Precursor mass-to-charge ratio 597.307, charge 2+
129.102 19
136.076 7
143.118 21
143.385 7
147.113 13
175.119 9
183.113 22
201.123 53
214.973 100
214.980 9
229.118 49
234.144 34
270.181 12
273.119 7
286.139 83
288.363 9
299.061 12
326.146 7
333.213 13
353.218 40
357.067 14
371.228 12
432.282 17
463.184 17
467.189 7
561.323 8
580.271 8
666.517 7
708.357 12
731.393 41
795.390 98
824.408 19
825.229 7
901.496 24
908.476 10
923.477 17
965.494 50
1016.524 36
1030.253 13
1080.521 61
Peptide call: IDGLSM[+15.9949]EVVSK, 99%
Calculated monoisotopic mass: 1192.6009 Da
Intensity explained: 64%
Bond coverage: 10 of 10
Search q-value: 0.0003
From protein: Polyribonucleotide nucleotidyltransferase (pnp, P72659)
Protein positions: 522-532
Taxon: Synechocystis sp.
Observed mass: 1192.599 Da
Peak assignments: [(129.102, "y1-18"), (147.113, "y1"), (201.123, "a2"), (229.118, "b2"), (234.144, "y2"), (286.139, "b3"), (333.213, "y3"), (432.282, "y4"), (463.184, "int. SM[+15.9949]EV"), (561.323, "y5"), (708.357, "y6"), (731.393, "y7-64"), (795.390, "y7"), (901.496, "y9-64"), (908.476, "y8"), (965.494, "y9"), (1016.524, "y10-64"), (1080.521, "y10")]

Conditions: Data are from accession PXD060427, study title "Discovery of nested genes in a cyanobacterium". Sample: Synechocystis sp. PCC 6803. Recorded for this sample: strain: PCC 6803; material: cells; genotype: wild type with plasmid pVZ322S expressing Slr1079-3xFLAG; treatment: bait: Slr1079-3xFLAG; time: 24 h after rhamnose induction; medium: CD medium (high-density cultivation); extract: anti-FLAG co-immunoprecipitation eluate. Enzyme used for proteolysis: trypsin. Acquired on Q Exactive HF. These are deconvoluted peaks, so an ion of higher charge, the precursor included, can appear at its 1+ m/z.